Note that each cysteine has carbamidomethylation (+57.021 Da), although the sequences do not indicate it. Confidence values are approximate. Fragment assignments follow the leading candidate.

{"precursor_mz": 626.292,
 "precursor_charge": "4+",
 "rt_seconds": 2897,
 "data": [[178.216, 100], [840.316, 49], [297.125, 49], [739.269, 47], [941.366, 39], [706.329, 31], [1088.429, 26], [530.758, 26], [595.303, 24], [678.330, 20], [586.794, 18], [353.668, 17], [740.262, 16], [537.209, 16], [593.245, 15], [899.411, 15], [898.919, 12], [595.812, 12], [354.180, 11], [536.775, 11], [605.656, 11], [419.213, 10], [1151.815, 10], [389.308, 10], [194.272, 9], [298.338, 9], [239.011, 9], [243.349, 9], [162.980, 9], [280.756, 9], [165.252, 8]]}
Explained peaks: 537.209 (y4); 739.269 (y6); 840.316 (y7); 941.366 (y8); 1088.429 (y9); 898.919 (y14++); 593.245 (b6); 297.125 (b6++); 706.329 (b7); 353.668 (b7++); 586.794 (b11++); 678.330 (a7); 354.180 (int(PQQ))
Top candidate: HSGSSHLPQQLK[GG]FTTSDSCDR
Match probability: 0.90
Chemical formula: C102H160N34O38S | Calculated mass: 2501.1353 Da | Bonds covered: 8 of 20 | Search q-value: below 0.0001 | Protein: TLE family member 5 (TLE5, Q08117) | Protein positions: 8-28 | Species: Homo sapiens

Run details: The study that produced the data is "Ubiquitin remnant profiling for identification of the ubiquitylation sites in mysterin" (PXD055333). The sample was sourced from Homo sapiens. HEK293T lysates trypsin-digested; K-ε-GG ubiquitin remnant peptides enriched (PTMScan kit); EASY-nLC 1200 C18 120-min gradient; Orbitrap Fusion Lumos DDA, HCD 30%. Experimental condition: strain: HEK293T; material: cells; genotype: mysterin RING finger mutant (H4014N) overexpression; extract: K-ε-GG ubiquitin remnant peptide enrichment. Proteolysis was carried out with trypsin. The spectra come from Orbitrap Fusion Lumos, and fragmentation was by HCD.